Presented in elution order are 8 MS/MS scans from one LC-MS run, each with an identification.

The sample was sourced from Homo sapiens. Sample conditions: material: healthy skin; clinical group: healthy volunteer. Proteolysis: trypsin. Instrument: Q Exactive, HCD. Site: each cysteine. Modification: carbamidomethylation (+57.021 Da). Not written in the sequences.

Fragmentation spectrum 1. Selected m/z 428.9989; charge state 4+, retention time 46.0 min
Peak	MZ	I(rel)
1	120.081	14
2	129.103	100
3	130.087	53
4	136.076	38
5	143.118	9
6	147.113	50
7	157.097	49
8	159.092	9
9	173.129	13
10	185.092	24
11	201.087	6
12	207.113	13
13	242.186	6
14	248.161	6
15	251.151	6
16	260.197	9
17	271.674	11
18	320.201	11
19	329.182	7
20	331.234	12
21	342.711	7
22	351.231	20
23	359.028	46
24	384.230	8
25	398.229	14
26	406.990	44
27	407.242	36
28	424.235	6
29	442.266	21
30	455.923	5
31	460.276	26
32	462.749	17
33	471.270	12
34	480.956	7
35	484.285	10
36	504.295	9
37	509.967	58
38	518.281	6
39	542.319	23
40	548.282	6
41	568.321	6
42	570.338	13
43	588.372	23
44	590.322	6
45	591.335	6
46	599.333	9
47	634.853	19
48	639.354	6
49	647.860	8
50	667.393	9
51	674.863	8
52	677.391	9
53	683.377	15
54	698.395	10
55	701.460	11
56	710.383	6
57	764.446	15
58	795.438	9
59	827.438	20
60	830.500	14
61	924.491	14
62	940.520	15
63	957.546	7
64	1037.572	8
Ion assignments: 147.11 -> y(1) +K, 260.20 -> y(2) +I, 331.23 -> y(3) +A, 460.28 -> y(4) +E, 588.37 -> y(5) +K, 701.46 -> y(6) +L, 351.23 -> y(6)^2, 830.50 -> y(7) +E, 480.96 -> y(12)^3, 764.45 -> y(13)^2 +S, 509.97 -> y(13)^3, 542.32 -> y(14)^3 +P, 406.99 -> y(14)^4, 185.09 -> b(2) +SP, 129.10 -> y(1)-18, 130.09 -> y(1)-17, 242.19 -> y(2)-18, 442.27 -> y(4)-18, 407.24 -> y(7)-17^2, 471.27 -> y(8)-17^2, 157.10 -> a(2), 201.09 -> internal-EA, 329.18 -> internal-KEA, 568.32 -> internal-PSIRN, 667.39 -> internal-PSIRNV
Putative peptide: SPSIRNVQELKEAIK picked at isotope +1
Probability correct: 99%
Explained intensity: 59% | Protein: Collagen alpha-1(VI) chain (COL6A1, P12109) | Position in protein: 678-692

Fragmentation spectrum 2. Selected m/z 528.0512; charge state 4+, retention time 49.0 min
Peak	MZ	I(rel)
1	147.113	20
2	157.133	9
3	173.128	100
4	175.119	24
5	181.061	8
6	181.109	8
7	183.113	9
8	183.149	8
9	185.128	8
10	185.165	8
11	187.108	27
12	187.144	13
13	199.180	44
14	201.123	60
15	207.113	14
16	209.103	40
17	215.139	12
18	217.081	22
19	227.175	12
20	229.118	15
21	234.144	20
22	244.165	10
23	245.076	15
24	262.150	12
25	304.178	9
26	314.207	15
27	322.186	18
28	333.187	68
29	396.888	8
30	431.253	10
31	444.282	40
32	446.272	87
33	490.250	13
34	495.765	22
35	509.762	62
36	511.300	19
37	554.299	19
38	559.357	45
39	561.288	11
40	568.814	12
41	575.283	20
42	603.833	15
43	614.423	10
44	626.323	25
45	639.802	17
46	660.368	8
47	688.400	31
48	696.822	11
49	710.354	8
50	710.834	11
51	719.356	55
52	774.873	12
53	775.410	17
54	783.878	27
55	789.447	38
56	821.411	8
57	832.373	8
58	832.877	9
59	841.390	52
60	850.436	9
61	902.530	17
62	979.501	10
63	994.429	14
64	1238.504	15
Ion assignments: 175.12 -> y(1) +R, 262.15 -> y(2) +S, 333.19 -> y(3) +A, 446.27 -> y(4) +I, 559.36 -> y(5) +I, 688.40 -> y(6) +E, 789.45 -> y(7) +T, 902.53 -> y(8) +L, 209.10 -> b(2) +HA, 322.19 -> b(3) +L, 979.50 -> b(10), 490.25 -> b(10)^2, 554.30 -> b(11)^2 +K, 603.83 -> b(12)^2 +V, 660.37 -> b(13)^2 +L, 775.41 -> b(15)^2 +TE, 304.18 -> b(3)-18, 181.11 -> a(2), 314.21 -> internal-VLT
Putative peptide: HALKGAGTNEKVLTEIIASR picked at isotope +1
Probability correct: 99%
Explained intensity: 35% | Protein: Annexin A5 (ANXA5, P08758) | Position in protein: 98-117

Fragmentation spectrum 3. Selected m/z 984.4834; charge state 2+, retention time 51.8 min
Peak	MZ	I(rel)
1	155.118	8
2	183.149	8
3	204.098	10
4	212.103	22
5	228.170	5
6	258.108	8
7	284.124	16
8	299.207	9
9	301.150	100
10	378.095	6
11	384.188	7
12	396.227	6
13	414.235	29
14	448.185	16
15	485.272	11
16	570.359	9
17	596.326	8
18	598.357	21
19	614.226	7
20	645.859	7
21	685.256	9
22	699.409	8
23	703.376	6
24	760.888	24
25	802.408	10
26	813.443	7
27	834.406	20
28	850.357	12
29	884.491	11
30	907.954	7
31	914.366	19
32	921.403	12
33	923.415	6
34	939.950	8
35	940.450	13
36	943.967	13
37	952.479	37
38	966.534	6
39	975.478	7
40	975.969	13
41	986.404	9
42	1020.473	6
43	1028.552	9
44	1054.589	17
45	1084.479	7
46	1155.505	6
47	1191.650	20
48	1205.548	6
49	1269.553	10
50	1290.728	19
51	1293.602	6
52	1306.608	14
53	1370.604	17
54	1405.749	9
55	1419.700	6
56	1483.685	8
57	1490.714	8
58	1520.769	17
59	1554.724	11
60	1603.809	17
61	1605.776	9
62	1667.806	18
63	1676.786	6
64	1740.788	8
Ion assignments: 204.10 -> y(2) +NA, 301.15 -> y(3) +P, 448.19 -> y(4) +M(ox), 914.37 -> y(8), 1084.48 -> y(10) +VA, 1155.51 -> y(11) +A, 1269.55 -> y(12) +N, 1370.60 -> y(13) +T, 1483.69 -> y(14) +L, 1554.72 -> y(15) +A, 1740.79 -> y(17) +AD, 228.17 -> b(2) +KV, 299.21 -> b(3) +A, 414.24 -> b(4) +D, 485.27 -> b(5) +A, 598.36 -> b(6) +L, 699.41 -> b(7) +T, 813.44 -> b(8) +N, 884.49 -> b(9) +A, 1054.59 -> b(11) +VA, 1191.65 -> b(12) +H, 596.33 -> b(12)^2, 1290.73 -> b(13) +V, 645.86 -> b(13)^2, 1405.75 -> b(14) +D, 703.38 -> b(14)^2, 1520.77 -> b(15) +D, 760.89 -> b(15)^2, 1667.81 -> b(16) +M(ox), 834.41 -> b(16)^2, 939.95 -> b(18)^2 +PN, 284.12 -> y(3)-17, 384.19 -> y(4)-64, 921.40 -> y(9)-64, 1020.47 -> y(10)-64, 1205.55 -> y(12)-64, 1306.61 -> y(13)-64, 1490.71 -> y(15)-64, 1676.79 -> y(17)-64, 396.23 -> b(4)-18, 966.53 -> b(10)-17, 1603.81 -> b(16)-64, 570.36 -> a(6), 952.48 -> parent-64^2, 975.48 -> parent-18^2, 975.97 -> parent-17^2, 212.10 -> internal-PN, 258.11 -> internal-ADA, 378.10 -> internal-DDM(ox), 940.45 -> b(18)^2 M+1
Putative peptide: KVADALTNAVAHVDDM(ox)PNA
Probability correct: 99%
Precursor mass error: +5.3 ppm | Explained intensity: 86% | Protein: Hemoglobin subunit alpha (HBA1, P69905) | Position in protein: 62-80

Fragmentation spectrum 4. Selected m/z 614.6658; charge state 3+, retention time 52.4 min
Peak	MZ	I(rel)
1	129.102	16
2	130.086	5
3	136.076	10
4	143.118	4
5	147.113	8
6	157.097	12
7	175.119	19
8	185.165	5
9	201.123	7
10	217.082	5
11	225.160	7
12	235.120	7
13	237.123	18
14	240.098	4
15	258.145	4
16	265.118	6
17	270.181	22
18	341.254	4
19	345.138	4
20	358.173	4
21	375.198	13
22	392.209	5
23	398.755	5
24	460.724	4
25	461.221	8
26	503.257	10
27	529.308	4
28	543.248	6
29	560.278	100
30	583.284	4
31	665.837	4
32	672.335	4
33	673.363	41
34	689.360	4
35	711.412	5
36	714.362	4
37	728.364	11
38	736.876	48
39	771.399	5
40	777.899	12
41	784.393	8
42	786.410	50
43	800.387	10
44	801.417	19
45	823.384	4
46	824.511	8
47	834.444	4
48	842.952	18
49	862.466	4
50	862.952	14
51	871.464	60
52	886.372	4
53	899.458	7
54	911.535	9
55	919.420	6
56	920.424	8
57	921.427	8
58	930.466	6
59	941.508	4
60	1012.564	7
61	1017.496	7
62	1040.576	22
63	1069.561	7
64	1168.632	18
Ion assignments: 175.12 -> y(1) +R, 375.20 -> y(3) +AE, 503.26 -> y(4) +Q, 560.28 -> y(5) +G, 673.36 -> y(6) +L, 801.42 -> y(7) +Q, 930.47 -> y(8) +E, 1017.50 -> y(9) +S, 736.88 -> y(13)^2, 786.41 -> y(14)^2 +V, 842.95 -> y(15)^2 +L, 871.46 -> y(16)^2 +G, 157.10 -> b(2) +VG, 270.18 -> b(3) +L, 711.41 -> b(7), 911.54 -> b(9) +LS, 1040.58 -> b(10) +E, 1168.63 -> b(11) +Q, 358.17 -> y(3)-17, 543.25 -> y(5)-17, 784.39 -> y(7)-17, 392.21 -> y(7)-18^2, 728.36 -> y(13)-17^2, 777.90 -> y(14)-17^2, 834.44 -> y(15)-17^2, 862.95 -> y(16)-17^2, 129.10 -> a(2), 201.12 -> internal-LS, 217.08 -> internal-SE, 345.14 -> internal-SEQ
Putative peptide: VGLVGRELSEQLGQAER picked at isotope +1
Probability correct: 99%
Explained intensity: 74% | Protein: Epiplakin (EPPK1, P58107) | Position in protein: 1306-1322

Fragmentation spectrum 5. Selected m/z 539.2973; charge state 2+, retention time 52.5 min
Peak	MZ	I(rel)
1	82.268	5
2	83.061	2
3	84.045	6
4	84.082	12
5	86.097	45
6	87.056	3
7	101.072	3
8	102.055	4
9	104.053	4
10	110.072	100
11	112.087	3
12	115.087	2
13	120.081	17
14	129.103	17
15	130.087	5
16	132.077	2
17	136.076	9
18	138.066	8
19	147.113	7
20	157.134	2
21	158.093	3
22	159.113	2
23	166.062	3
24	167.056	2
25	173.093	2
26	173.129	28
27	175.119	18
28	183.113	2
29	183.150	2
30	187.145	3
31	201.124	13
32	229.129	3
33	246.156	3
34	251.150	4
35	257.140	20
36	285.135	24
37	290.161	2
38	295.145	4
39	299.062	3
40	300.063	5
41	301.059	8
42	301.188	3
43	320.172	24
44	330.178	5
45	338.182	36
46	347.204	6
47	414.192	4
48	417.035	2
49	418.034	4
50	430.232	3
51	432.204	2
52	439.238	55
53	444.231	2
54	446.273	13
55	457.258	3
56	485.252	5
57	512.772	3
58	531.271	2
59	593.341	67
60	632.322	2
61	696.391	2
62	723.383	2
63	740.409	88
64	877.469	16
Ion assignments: 175.12 -> y(1) +R, 246.16 -> y(2) +A, 347.20 -> y(3) +T, 446.27 -> y(4) +V, 593.34 -> y(5) +F, 740.41 -> y(6) +F, 877.47 -> y(7) +H, 439.24 -> y(7)^2, 201.12 -> b(2) +SL, 338.18 -> b(3) +H, 485.25 -> b(4) +F, 632.32 -> b(5) +F, 158.09 -> y(1)-17, 229.13 -> y(2)-17, 330.18 -> y(3)-17, 723.38 -> y(6)-17, 430.23 -> y(7)-18^2, 183.11 -> b(2)-18, 320.17 -> b(3)-18, 173.13 -> a(2), 457.26 -> a(4), 173.09 -> internal-TA, 251.15 -> internal-LH, 257.14 -> internal-HF-28, 285.14 -> internal-HF, 295.15 -> internal-FF, 432.20 -> internal-HFF, 531.27 -> internal-HFFV, 86.10 -> L/I immonium, 110.07 -> H immonium, 112.09 -> R-17 immonium, 120.08 -> F immonium
Putative peptide: SLHFFVTAR
Probability correct: 99%
Precursor mass error: +3.1 ppm | Explained intensity: 81% | Protein: Coagulation factor XIII A chain (F13A1, P00488) | Position in protein: 604-612

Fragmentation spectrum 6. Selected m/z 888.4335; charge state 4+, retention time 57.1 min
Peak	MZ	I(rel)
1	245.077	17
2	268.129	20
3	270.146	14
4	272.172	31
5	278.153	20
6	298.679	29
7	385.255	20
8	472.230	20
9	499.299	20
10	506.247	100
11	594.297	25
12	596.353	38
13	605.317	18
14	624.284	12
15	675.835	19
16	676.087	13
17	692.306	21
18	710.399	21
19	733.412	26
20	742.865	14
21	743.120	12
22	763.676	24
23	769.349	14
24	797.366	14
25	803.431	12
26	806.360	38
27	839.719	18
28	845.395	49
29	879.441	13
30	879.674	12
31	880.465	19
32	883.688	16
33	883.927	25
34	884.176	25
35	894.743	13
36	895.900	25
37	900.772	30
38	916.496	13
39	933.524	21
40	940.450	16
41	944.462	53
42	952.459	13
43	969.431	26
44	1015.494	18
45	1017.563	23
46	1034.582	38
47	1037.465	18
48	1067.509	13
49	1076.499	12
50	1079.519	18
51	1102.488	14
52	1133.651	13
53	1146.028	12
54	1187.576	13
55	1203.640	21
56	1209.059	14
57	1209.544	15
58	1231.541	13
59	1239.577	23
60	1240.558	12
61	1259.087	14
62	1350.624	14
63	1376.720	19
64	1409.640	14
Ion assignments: 278.15 -> y(2) +MK, 506.25 -> y(4) +PM, 605.32 -> y(5) +V, 733.41 -> y(6) +K, 933.52 -> y(8) +TV, 1034.58 -> y(9) +T, 1133.65 -> y(10) +V, 1376.72 -> y(12) +DQ, 880.47 -> y(15)^2 +FHV, 1239.58 -> y(21)^2, 472.23 -> b(3) +WER, 845.40 -> b(6) +PFE, 944.46 -> b(7) +V, 1187.58 -> b(9) +KD, 594.30 -> b(9)^2, 895.90 -> b(14)^2, 969.43 -> b(15)^2 +F, 692.31 -> b(16)^3 +H, 763.68 -> b(18)^3 +VD, 806.36 -> b(19)^3 +Q, 1015.49 -> b(25)^3, 916.50 -> y(8)-17, 1350.62 -> b(22)-18^2, 883.69 -> parent-18^4, 883.93 -> parent-17^4, 245.08 -> internal-ED, 884.18 -> parent-17^4 M+1
Putative peptide: WERPFEVKDTEEEDFHVDQVTTVKVPMMK picked at isotope +1
Probability correct: 99%
Explained intensity: 53% | Protein: Alpha-1-antitrypsin (SERPINA1, P01009) | Position in protein: 218-246

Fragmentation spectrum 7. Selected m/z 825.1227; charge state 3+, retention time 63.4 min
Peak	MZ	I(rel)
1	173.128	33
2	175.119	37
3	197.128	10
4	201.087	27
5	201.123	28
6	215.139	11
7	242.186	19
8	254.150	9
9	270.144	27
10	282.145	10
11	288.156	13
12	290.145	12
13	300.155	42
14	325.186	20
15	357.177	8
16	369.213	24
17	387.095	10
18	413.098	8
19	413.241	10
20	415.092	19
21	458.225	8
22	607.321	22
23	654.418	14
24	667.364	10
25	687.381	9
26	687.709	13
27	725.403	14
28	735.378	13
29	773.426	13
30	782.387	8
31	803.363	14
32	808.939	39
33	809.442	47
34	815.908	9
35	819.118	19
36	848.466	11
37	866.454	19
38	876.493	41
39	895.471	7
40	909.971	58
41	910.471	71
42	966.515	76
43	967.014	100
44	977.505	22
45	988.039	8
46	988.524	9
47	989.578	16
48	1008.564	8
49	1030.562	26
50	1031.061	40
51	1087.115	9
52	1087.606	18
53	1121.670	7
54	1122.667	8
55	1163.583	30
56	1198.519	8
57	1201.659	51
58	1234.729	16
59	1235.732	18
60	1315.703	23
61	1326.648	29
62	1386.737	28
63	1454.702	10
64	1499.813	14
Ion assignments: 175.12 -> y(1) +R, 290.15 -> y(2) +D, 773.43 -> y(13)^2, 808.94 -> y(14)^2 +A, 866.45 -> y(15)^2 +D, 909.97 -> y(16)^2 +S, 966.52 -> y(17)^2 +L, 1030.56 -> y(18)^2 +K, 1087.12 -> y(19)^2 +L, 201.09 -> b(2) +EA, 300.16 -> b(3) +V, 413.24 -> b(4) +L, 654.42 -> b(6) +KL, 282.15 -> b(3)-18, 876.49 -> b(17)-18^2, 819.12 -> parent-17^3, 357.18 -> internal-DAGI, 369.21 -> internal-GITP, 809.44 -> y(14)^2 M+1, 910.47 -> y(16)^2 M+1, 967.01 -> y(17)^2 M+1, 1031.06 -> y(18)^2 M+1
Putative peptide: EAVLKLSDAGITPLFLTRQEDR picked at isotope +1
Probability correct: 90%
Explained intensity: 53% | Protein: Collagen alpha-3(VI) chain (COL6A3, P12111) | Position in protein: 2528-2549

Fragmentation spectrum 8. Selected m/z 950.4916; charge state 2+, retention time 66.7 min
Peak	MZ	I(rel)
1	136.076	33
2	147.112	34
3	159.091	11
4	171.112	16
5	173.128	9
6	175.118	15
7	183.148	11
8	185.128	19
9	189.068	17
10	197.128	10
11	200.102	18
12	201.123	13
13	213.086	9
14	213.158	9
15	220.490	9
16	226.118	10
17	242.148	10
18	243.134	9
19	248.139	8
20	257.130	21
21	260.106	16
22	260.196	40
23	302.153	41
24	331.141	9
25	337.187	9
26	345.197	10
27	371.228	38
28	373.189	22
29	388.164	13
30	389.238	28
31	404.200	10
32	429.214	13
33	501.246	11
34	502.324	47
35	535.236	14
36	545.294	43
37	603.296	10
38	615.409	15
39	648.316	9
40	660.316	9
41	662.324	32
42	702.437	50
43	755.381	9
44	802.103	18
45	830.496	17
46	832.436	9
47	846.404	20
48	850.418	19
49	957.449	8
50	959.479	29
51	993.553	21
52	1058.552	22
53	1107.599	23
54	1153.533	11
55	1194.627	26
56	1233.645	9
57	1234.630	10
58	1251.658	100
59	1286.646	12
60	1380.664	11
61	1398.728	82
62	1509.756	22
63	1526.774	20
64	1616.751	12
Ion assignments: 147.11 -> y(1) +K, 260.20 -> y(2) +L, 389.24 -> y(3) +E, 502.32 -> y(4) +I, 615.41 -> y(5) +I, 702.44 -> y(6) +S, 830.50 -> y(7) +Q, 993.55 -> y(8) +Y, 1107.60 -> y(9) +N, 1194.63 -> y(10) +S, 1251.66 -> y(11) +G, 1398.73 -> y(12) +F, 1526.77 -> y(13) +Q, 171.11 -> b(2) +IG, 302.15 -> b(3) +M, 373.19 -> b(4) +A, 501.25 -> b(5) +Q, 648.32 -> b(6) +F, 371.23 -> y(3)-18, 545.29 -> y(9)-18^2, 1233.65 -> y(11)-18, 1234.63 -> y(11)-17, 1509.76 -> y(13)-17, 755.38 -> y(13)-17^2, 345.20 -> a(4), 173.13 -> internal-SI-28, 189.07 -> internal-GM, 200.10 -> internal-AQ, 201.12 -> internal-SI, 243.13 -> internal-IE, 260.11 -> internal-GMA, 331.14 -> internal-MAQ, 388.16 -> internal-GMAQ, 136.08 -> Y immonium
Putative peptide: IGMAQFGSNYQSIIELK picked at isotope +1
Probability correct: 99%
Explained intensity: 68% | Protein: Collagen alpha-5(VI) chain (COL6A5, A8TX70) | Position in protein: 1044-1060